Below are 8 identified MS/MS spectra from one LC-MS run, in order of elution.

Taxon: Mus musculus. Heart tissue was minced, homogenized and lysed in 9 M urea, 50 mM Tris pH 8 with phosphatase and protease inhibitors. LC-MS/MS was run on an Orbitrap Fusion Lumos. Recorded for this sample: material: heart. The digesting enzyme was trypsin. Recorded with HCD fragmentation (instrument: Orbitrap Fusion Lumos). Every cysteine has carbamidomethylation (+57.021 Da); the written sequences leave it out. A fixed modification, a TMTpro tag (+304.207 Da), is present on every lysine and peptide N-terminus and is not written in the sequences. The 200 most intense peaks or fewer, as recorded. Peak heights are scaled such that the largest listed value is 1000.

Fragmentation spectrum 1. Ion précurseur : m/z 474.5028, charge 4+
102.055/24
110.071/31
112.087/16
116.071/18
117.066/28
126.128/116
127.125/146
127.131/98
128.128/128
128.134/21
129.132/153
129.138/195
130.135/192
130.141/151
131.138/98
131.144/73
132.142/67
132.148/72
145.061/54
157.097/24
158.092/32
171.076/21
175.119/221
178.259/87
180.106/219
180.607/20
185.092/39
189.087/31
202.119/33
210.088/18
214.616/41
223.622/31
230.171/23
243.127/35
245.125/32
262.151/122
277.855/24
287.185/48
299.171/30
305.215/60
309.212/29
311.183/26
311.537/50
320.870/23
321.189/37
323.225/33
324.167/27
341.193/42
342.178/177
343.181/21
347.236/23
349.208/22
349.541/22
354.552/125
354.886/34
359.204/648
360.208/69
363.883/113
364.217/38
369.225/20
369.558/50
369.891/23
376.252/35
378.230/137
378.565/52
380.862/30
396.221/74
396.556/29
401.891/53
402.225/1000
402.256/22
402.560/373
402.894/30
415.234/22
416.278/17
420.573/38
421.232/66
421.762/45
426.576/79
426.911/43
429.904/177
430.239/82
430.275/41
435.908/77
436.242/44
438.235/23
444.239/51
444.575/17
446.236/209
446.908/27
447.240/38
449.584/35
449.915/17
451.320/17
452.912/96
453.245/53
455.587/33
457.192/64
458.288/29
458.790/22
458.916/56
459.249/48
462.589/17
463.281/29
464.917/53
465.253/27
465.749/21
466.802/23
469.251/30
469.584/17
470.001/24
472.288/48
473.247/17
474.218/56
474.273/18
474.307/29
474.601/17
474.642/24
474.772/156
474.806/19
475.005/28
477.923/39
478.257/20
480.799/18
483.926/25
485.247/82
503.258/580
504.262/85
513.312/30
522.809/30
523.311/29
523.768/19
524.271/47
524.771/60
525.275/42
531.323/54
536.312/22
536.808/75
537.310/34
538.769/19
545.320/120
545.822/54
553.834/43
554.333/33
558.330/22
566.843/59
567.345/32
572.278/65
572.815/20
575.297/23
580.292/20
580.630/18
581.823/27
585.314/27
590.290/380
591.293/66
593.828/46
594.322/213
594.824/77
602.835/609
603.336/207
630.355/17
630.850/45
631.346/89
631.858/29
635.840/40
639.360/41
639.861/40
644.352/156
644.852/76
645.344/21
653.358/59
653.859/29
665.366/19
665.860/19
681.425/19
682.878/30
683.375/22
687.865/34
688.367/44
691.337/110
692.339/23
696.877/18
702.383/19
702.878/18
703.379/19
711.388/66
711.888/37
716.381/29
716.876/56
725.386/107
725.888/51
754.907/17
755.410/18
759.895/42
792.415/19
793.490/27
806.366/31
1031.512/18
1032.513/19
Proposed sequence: RRLETEDTSGSPSR
Certainty: almost certain
Modifications: only the fixed ones
Bonds covered: 11 of 13
Organism: Mus musculus
Order taken from the database: R1-R2, L3-E4
Peak annotations:
y_1: 175.119
y_2: 262.151
y_3: 359.204
y_3^2: 180.106
y_4: 446.236
y_4^2: 223.622
y_5: 503.258
y_6: 590.290
y_7: 691.337
y_8: 806.366
b_2^2: 309.212
b_4^2: 430.275
b_4^3: 287.185
b_5^2: 480.799
b_5^3: 320.870
b_6^2: 545.320
b_6^3: 363.883
b_7^2: 602.835
b_7^3: 402.225
b_8^2: 653.358
b_8^3: 435.908
b_9^2: 696.877
b_9^3: 464.917
b_10^2: 725.386
b_10^3: 483.926
y_1-NH3: 158.092
y_2-NH3: 245.125
y_3-H2O: 341.193
y_3-NH3: 342.178
y_4-H2O^2: 214.616
y_5-H2O: 485.247
y_5-H2O^2: 243.127
y_6-H2O: 572.278
b_4-NH3^2: 421.762
b_5-NH3^2: 472.288
b_6-H2O^2: 536.312
b_6-NH3^2: 536.808
b_7-H2O^2: 593.828
b_7-NH3^2: 594.322
b_8-H2O^2: 644.352
b_9-H2O^2: 687.865
b_9-NH3^2: 688.367
b_10-H2O^2: 716.381
b_10-NH3^2: 716.876
b_11-H2O^2: 759.895
precursor-H2O^4: 470.001
internal SG-CO: 117.066
internal SG: 145.061
internal SP-CO: 157.097
internal TS-H2O: 171.076
internal SP: 185.092
internal TS: 189.087
imm. E: 102.055
imm. R-NH3: 112.087
whole tag: 305.215
reporter: 126.128
reporter: 127.125
reporter: 127.131
reporter: 128.128
reporter: 128.134
reporter: 129.132
reporter: 129.138
reporter: 130.135
reporter: 130.141
reporter: 131.138
reporter: 131.144
reporter: 132.142
reporter: 132.148
y_3^2 M+1: 180.607
y_3-NH3 M+1: 343.181
y_3 M+1: 360.208
b_6^3 M+1: 364.217
b_7^3 M+1: 402.560
b_7^3 M+2: 402.894
b_8^3 M+1: 436.242
y_4 M+1: 447.240
b_9^3 M+1: 465.253
y_5 M+1: 504.262
b_6-NH3^2 M+1: 537.310
b_6^2 M+1: 545.822
y_6 M+1: 591.293
b_7-NH3^2 M+1: 594.824
b_7^2 M+1: 603.336
b_8-H2O^2 M+1: 644.852
b_8^2 M+1: 653.859
y_7 M+1: 692.339
b_10^2 M+1: 725.888

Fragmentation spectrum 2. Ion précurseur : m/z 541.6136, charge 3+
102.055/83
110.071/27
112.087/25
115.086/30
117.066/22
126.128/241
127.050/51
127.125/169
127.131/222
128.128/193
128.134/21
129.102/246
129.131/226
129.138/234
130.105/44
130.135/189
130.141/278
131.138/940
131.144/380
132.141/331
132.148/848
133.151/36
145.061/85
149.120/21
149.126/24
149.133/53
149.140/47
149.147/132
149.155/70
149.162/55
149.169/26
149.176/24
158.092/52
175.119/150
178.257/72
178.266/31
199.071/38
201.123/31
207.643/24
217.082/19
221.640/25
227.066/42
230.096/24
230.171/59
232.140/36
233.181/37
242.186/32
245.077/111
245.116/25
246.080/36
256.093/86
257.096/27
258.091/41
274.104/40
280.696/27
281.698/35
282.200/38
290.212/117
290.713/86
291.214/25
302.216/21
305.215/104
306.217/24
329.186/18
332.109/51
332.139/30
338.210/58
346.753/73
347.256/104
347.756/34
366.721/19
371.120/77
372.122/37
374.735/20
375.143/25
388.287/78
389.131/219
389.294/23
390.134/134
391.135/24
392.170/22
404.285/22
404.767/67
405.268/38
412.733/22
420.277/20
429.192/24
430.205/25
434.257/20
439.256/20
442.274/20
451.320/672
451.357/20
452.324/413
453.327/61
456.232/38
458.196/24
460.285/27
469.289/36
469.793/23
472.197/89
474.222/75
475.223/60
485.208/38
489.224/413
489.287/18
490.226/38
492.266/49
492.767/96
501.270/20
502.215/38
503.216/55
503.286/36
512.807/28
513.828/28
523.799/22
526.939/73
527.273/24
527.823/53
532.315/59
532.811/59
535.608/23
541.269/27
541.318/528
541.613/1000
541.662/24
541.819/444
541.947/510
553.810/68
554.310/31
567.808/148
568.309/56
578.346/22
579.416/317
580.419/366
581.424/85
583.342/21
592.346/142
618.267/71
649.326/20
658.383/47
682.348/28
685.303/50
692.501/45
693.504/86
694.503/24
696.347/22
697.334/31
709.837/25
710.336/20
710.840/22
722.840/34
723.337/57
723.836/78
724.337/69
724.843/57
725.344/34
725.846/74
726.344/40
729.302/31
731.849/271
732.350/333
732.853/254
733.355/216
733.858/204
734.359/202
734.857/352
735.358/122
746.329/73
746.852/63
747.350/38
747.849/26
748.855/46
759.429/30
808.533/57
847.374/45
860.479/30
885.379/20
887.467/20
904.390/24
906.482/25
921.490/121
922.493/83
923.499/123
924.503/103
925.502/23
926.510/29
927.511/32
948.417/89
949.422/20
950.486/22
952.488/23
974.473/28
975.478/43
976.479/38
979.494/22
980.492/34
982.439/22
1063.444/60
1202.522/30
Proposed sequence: VRDTTQEPCGR
Certainty: almost certain
Modifications: only the fixed ones
Bonds covered: 10 of 10
Organism: Mus musculus
Order taken from the database: none
Peak annotations:
y_1: 175.119
y_2: 232.140
y_3: 392.170
y_4: 489.224
y_4^2: 245.116
y_5: 618.267
y_6: 746.329
y_7: 847.374
y_8: 948.417
y_9: 1063.444
b_1: 404.285
b_2^2: 280.696
b_3^2: 338.210
b_5^2: 439.256
b_6^2: 503.286
b_7^2: 567.808
b_9^2: 696.347
y_1-NH3: 158.092
y_3-NH3: 375.143
y_4-NH3: 472.197
y_6-NH3: 729.302
y_10-NH3: 1202.522
b_3-NH3: 658.383
b_4-NH3: 759.429
b_5-NH3: 860.479
precursor-H2O^3: 535.608
precursor^3: 541.613
imm. E: 102.055
imm. R-NH3: 112.087
whole tag: 305.215
reporter: 126.128
reporter: 127.125
reporter: 127.131
reporter: 128.128
reporter: 128.134
reporter: 129.131
reporter: 129.138
reporter: 130.135
reporter: 130.141
reporter: 131.138
reporter: 131.144
reporter: 132.141
reporter: 132.148
reporter: 133.151
whole tag M+1: 306.217
y_4 M+1: 490.226
precursor^3 M+1: 541.947
b_7^2 M+1: 568.309
y_8 M+1: 949.422

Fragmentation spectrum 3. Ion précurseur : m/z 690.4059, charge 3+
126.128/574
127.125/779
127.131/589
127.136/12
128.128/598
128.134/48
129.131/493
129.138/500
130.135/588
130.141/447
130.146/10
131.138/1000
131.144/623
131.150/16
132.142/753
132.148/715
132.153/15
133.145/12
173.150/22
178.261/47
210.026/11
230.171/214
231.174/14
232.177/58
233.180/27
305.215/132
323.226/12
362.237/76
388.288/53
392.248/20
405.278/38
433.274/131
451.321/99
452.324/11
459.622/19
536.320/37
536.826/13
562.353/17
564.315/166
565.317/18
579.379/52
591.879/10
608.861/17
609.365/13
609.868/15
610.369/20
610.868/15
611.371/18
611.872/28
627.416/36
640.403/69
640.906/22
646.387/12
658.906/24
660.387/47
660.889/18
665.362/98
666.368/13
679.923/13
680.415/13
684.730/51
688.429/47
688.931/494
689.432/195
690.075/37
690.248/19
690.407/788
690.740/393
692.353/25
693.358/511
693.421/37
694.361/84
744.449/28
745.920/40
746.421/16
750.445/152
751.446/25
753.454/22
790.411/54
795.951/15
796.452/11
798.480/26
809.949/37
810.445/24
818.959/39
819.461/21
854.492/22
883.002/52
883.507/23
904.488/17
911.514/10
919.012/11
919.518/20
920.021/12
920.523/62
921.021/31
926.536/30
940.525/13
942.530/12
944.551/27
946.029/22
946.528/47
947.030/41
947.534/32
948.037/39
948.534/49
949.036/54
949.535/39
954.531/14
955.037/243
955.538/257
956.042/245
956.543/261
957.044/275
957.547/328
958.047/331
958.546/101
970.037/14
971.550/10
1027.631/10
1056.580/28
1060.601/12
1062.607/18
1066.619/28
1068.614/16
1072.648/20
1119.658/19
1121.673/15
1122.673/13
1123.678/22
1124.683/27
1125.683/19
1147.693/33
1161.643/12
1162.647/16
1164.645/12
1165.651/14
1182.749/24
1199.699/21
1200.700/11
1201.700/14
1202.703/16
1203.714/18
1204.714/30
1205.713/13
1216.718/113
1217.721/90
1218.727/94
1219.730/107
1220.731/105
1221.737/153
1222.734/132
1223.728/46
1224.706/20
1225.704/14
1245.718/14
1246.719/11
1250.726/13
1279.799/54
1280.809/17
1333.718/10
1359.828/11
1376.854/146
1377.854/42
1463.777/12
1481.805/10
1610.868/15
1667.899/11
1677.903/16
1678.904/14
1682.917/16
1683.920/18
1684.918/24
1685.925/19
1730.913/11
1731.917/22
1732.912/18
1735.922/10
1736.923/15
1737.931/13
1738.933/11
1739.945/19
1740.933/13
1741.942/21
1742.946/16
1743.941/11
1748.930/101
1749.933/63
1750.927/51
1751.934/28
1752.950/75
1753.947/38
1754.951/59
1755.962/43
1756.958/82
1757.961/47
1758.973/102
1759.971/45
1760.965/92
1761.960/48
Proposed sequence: GAMEPPKGNQK
Certainty: almost certain
Modifications: only the fixed ones
Bonds covered: 10 of 10
Organism: Mus musculus
Order taken from the database: none
Peak annotations:
y_1: 451.321
y_2: 579.379
y_3: 693.421
y_4: 750.445
y_5: 1182.749
y_5^2: 591.879
y_6: 1279.799
y_6^2: 640.403
y_7: 1376.854
y_8^2: 753.454
y_10^2: 854.492
b_1: 362.237
b_2: 433.274
b_3: 564.315
b_4: 693.358
b_5: 790.411
b_7^2: 660.387
b_9^2: 745.920
b_10^2: 809.949
y_2-NH3: 562.353
y_7-NH3: 1359.828
y_7-NH3^2: 680.415
y_8-H2O^2: 744.449
a_2: 405.278
a_3: 536.320
a_4: 665.362
precursor-NH3^3: 684.730
precursor^3: 690.407
internal PPK: 627.416
internal PPKGN: 798.480
internal PPKGNQ: 926.536
whole tag: 305.215
reporter: 126.128
reporter: 127.125
reporter: 127.131
reporter: 127.136
reporter: 128.128
reporter: 128.134
reporter: 129.131
reporter: 129.138
reporter: 130.135
reporter: 130.141
reporter: 130.146
reporter: 131.138
reporter: 131.144
reporter: 131.150
reporter: 132.142
reporter: 132.148
reporter: 132.153
reporter: 133.145
y_1 M+1: 452.324
b_3 M+1: 565.317
y_6^2 M+1: 640.906
b_7^2 M+1: 660.889
a_4 M+1: 666.368
precursor^3 M+1: 690.740
b_4 M+1: 694.361
b_9^2 M+1: 746.421
y_4 M+1: 751.446
b_10^2 M+1: 810.445
y_6 M+1: 1280.809
y_7 M+1: 1377.854

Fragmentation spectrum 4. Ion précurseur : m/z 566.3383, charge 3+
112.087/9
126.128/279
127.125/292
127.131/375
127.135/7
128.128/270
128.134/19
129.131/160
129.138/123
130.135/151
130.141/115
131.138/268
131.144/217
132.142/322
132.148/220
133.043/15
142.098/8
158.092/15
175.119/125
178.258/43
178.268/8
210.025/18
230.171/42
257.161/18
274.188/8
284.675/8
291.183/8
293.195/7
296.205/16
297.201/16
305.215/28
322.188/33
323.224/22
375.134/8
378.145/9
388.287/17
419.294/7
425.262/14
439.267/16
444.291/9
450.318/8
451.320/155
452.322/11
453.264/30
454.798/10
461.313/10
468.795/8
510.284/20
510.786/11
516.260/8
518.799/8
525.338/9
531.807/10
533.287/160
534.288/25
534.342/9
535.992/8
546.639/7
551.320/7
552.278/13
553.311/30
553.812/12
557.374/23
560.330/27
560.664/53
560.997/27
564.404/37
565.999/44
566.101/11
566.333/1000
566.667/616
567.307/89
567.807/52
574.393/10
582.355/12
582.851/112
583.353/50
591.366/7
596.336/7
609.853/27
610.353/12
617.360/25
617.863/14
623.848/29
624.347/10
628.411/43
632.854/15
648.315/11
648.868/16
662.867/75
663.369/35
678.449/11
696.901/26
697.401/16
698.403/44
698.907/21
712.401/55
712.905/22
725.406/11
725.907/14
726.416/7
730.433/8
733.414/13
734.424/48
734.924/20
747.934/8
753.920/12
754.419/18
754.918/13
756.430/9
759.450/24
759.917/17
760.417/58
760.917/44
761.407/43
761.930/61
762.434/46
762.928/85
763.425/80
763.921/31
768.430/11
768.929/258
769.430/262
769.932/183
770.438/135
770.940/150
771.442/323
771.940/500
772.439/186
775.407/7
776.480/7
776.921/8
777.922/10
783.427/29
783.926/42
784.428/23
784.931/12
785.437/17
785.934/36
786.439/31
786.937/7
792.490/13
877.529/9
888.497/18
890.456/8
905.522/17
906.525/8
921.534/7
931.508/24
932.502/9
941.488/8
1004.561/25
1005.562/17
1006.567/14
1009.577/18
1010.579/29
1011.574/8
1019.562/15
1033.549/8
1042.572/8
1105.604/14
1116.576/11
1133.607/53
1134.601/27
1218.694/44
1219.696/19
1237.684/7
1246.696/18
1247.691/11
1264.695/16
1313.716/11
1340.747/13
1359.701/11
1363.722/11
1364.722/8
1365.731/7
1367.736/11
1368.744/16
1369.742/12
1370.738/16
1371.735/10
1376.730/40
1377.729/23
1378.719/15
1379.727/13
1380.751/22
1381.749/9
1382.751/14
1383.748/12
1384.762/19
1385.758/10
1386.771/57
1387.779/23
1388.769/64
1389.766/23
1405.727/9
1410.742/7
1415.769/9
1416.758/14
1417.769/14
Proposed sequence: RLAMENNIK
Certainty: almost certain
Modifications: only the fixed ones
Bonds covered: 7 of 8
Organism: Mus musculus
Order taken from the database: L2-A3
Peak annotations:
y_1: 451.320
y_2: 564.404
y_3: 678.449
y_4: 792.490
y_5: 921.534
b_1: 461.313
b_3^2: 323.224
b_4: 776.480
b_5: 905.522
b_5^2: 453.264
b_6: 1019.562
b_6^2: 510.284
b_7: 1133.607
b_8: 1246.696
b_8^2: 623.848
y_7-H2O: 1105.604
y_7-H2O^2: 553.311
y_8-H2O: 1218.694
y_8-H2O^2: 609.853
b_2-NH3: 557.374
b_3-NH3: 628.411
b_4-NH3: 759.450
b_5-NH3: 888.497
b_7-NH3: 1116.576
a_5: 877.529
precursor-H2O^3: 560.330
precursor-NH3^3: 560.664
imm. R-NH3: 112.087
whole tag: 305.215
reporter: 126.128
reporter: 127.125
reporter: 127.131
reporter: 127.135
reporter: 128.128
reporter: 128.134
reporter: 129.131
reporter: 129.138
reporter: 130.135
reporter: 130.141
reporter: 131.138
reporter: 131.144
reporter: 132.142
reporter: 132.148
y_1 M+1: 452.322
b_6^2 M+1: 510.786
y_7-H2O^2 M+1: 553.812
precursor-NH3^3 M+1: 560.997
y_8-H2O^2 M+1: 610.353
b_8^2 M+1: 624.347
b_5 M+1: 906.525
b_7 M+1: 1134.601
y_8-H2O M+1: 1219.696
b_8 M+1: 1247.691

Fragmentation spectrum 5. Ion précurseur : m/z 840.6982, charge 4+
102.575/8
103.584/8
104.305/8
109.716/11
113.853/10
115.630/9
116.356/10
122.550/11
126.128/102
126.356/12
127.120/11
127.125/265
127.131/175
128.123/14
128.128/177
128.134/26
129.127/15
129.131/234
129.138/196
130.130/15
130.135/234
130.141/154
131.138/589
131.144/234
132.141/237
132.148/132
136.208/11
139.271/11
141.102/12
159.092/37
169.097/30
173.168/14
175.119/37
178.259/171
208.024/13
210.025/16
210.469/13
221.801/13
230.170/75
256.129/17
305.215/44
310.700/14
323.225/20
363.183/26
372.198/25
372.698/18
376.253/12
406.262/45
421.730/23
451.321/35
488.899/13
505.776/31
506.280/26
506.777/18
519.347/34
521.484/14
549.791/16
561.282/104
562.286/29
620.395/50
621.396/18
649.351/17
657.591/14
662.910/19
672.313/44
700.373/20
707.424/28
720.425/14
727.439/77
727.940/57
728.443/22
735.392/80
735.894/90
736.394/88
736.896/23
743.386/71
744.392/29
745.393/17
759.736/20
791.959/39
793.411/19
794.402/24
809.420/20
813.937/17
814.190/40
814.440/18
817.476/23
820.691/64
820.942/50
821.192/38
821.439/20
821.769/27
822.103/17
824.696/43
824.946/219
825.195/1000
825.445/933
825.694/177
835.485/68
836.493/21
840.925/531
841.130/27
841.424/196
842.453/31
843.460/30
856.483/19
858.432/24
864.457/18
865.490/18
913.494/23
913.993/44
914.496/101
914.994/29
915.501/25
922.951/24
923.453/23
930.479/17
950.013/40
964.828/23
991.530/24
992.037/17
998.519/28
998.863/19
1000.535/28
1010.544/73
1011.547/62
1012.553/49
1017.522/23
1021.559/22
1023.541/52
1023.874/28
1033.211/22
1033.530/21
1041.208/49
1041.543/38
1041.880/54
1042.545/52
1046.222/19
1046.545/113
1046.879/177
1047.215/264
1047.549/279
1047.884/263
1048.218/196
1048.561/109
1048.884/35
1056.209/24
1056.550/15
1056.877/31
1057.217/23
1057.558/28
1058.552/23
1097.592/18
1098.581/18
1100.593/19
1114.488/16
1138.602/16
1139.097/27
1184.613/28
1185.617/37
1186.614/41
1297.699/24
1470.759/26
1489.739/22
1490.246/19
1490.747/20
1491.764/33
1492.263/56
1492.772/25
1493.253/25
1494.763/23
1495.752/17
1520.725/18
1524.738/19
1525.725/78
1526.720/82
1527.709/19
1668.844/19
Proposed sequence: TITSQWKEEDATLSSPAVVM[+15.9949]PTMGR
Certainty: highly likely
Modifications: oxidation on M20
Bonds covered: 13 of 24
Organism: Mus musculus
Order taken from the database: A11-M20, P21-T22, M23-G24
Peak annotations:
y_1: 175.119
y_3: 363.183
y_5: 561.282
b_1: 406.262
b_2: 519.347
b_3: 620.395
b_4: 707.424
b_5: 835.485
b_6: 1021.559
b_7^2: 727.439
b_8^2: 791.959
b_9^2: 856.483
b_10^2: 913.993
y_7-CH4SO: 743.386
y_8-CH4SO: 842.453
y_9-CH4SO: 913.494
y_10-CH4SO: 1010.544
y_12-CH4SO: 1184.613
y_13-CH4SO: 1297.699
b_5-H2O: 817.476
b_12-NH3^2: 991.530
precursor-CH4SO^4: 824.696
imm. W: 159.092
whole tag: 305.215
reporter: 126.128
reporter: 127.120
reporter: 127.125
reporter: 127.131
reporter: 128.123
reporter: 128.128
reporter: 128.134
reporter: 129.127
reporter: 129.131
reporter: 129.138
reporter: 130.130
reporter: 130.135
reporter: 130.141
reporter: 131.138
reporter: 131.144
reporter: 132.141
reporter: 132.148
y_5 M+1: 562.286
b_3 M+1: 621.396
b_7^2 M+1: 727.940
b_7^2 M+2: 728.443
y_7-CH4SO M+1: 744.392
y_7-CH4SO M+2: 745.393
b_5 M+1: 836.493
y_8-CH4SO M+1: 843.460
b_12-NH3^2 M+1: 992.037
y_10-CH4SO M+1: 1011.547
y_10-CH4SO M+2: 1012.553
y_12-CH4SO M+1: 1185.617
y_12-CH4SO M+2: 1186.614

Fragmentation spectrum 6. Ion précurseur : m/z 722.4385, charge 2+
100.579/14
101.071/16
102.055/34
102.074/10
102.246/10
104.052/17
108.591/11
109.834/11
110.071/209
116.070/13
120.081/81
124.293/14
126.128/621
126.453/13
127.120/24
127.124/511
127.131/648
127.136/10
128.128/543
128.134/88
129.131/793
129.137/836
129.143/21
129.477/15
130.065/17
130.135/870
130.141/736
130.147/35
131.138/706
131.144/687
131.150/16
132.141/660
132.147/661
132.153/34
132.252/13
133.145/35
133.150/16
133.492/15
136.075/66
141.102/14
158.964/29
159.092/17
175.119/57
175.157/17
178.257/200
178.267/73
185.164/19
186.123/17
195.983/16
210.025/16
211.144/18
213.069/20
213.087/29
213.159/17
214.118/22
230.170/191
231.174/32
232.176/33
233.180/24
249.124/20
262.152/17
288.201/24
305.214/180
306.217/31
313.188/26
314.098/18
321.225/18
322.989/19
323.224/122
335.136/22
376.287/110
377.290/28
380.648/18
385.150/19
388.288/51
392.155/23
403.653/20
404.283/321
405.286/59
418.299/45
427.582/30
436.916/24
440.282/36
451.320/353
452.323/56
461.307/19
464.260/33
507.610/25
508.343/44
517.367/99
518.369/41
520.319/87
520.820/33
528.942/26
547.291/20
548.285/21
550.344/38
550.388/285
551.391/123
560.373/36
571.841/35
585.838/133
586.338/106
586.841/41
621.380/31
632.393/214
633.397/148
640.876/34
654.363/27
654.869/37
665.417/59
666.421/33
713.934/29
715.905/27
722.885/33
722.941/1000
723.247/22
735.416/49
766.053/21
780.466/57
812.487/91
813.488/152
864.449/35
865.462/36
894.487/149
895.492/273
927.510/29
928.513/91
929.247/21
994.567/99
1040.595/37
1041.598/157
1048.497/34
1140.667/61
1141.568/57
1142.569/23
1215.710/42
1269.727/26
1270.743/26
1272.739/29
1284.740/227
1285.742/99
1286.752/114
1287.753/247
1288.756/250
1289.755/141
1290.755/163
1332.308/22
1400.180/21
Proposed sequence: VLDFDVK
Certainty: almost certain
Modifications: only the fixed ones
Bonds covered: 6 of 6
Organism: Mus musculus
Order taken from the database: none
Peak annotations:
y_1: 451.320
y_2: 550.388
y_3: 665.417
y_4: 812.487
y_5: 927.510
y_5^2: 464.260
y_6: 1040.595
b_1: 404.283
b_2: 517.367
b_3: 632.393
b_5: 894.487
a_1: 376.287
imm. F: 120.081
whole tag: 305.214
reporter: 126.128
reporter: 127.120
reporter: 127.124
reporter: 127.131
reporter: 127.136
reporter: 128.128
reporter: 128.134
reporter: 129.131
reporter: 129.137
reporter: 129.143
reporter: 130.135
reporter: 130.141
reporter: 130.147
reporter: 131.138
reporter: 131.144
reporter: 131.150
reporter: 132.141
reporter: 132.147
reporter: 132.153
reporter: 133.145
reporter: 133.150
whole tag M+1: 306.217
a_1 M+1: 377.290
b_1 M+1: 405.286
y_1 M+1: 452.323
b_2 M+1: 518.369
y_2 M+1: 551.391
b_3 M+1: 633.397
y_3 M+1: 666.421

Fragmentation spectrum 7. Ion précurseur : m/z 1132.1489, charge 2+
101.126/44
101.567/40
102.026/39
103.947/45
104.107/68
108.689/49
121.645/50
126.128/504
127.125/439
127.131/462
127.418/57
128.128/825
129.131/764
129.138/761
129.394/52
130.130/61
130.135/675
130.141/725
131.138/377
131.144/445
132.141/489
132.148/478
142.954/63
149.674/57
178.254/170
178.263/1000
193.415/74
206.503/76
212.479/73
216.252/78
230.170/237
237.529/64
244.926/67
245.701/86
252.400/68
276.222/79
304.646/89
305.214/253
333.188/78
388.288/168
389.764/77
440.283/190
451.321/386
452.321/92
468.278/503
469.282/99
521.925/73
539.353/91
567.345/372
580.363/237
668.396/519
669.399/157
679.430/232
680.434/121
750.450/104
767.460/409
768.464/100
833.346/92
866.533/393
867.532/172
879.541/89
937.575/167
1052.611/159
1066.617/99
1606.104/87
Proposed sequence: YVTVVANFGETVVEK
Certainty: almost certain
Modifications: only the fixed ones
Bonds covered: 10 of 14
Organism: Mus musculus
Order taken from the database: N7-E10, T11-V12
Peak annotations:
y_1: 451.321
y_2: 580.363
y_3: 679.430
y_5: 879.541
b_1: 468.278
b_2: 567.345
b_3: 668.396
b_4: 767.460
b_5: 866.533
b_6: 937.575
a_1: 440.283
a_2: 539.353
whole tag: 305.214
reporter: 126.128
reporter: 127.125
reporter: 127.131
reporter: 128.128
reporter: 129.131
reporter: 129.138
reporter: 130.130
reporter: 130.135
reporter: 130.141
reporter: 131.138
reporter: 131.144
reporter: 132.141
reporter: 132.148
y_1 M+1: 452.321
b_1 M+1: 469.282
b_3 M+1: 669.399
y_3 M+1: 680.434
b_4 M+1: 768.464
b_5 M+1: 867.532

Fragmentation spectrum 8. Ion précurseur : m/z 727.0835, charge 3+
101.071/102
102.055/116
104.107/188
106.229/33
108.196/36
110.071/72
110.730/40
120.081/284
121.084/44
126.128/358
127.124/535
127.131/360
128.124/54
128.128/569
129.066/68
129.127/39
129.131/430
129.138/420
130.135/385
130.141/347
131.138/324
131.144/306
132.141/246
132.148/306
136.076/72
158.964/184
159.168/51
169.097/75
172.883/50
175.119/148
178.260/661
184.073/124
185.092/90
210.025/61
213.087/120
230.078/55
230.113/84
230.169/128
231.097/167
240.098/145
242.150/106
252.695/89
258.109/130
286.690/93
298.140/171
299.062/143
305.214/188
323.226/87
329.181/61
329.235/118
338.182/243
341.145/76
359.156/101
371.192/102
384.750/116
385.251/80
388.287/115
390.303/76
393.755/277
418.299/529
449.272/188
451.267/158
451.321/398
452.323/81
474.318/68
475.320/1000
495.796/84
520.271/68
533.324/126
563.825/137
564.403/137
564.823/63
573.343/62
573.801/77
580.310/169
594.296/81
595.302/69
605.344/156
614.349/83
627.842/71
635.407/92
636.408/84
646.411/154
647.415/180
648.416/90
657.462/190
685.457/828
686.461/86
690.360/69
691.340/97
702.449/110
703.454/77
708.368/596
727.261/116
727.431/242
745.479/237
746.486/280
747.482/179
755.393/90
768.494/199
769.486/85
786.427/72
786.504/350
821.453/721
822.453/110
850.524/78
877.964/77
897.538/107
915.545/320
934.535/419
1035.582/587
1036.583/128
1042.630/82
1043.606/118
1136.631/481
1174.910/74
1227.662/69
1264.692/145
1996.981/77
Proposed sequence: IGPITEQTTLLQEIYR
Certainty: almost certain
Modifications: only the fixed ones
Bonds covered: 14 of 15
Organism: Mus musculus
Order taken from the database: P3-I4
Peak annotations:
y_1: 175.119
y_2: 338.182
y_3: 451.267
y_4: 580.310
y_5: 708.368
y_6: 821.453
y_7: 934.535
y_8: 1035.582
y_9: 1136.631
y_10: 1264.692
b_1: 418.299
b_2: 475.320
b_4: 685.457
b_5: 786.504
b_6: 915.545
b_7: 1043.606
y_5-H2O: 690.360
y_5-NH3: 691.340
b_5-H2O: 768.494
b_6-H2O: 897.538
a_1: 390.303
a_4: 657.462
internal TE-H2O: 213.087
internal QT: 230.113
internal TE: 231.097
internal EQ-H2O: 240.098
internal LQ: 242.150
internal EQ: 258.109
internal TEQ-H2O: 341.145
internal TEQ: 359.156
internal LQE: 371.192
imm. Q: 101.071
imm. E: 102.055
imm. Y: 136.076
whole tag: 305.214
reporter: 126.128
reporter: 127.124
reporter: 127.131
reporter: 128.124
reporter: 128.128
reporter: 129.127
reporter: 129.131
reporter: 129.138
reporter: 130.135
reporter: 130.141
reporter: 131.138
reporter: 131.144
reporter: 132.141
reporter: 132.148
b_4 M+1: 686.461
y_6 M+1: 822.453
y_8 M+1: 1036.583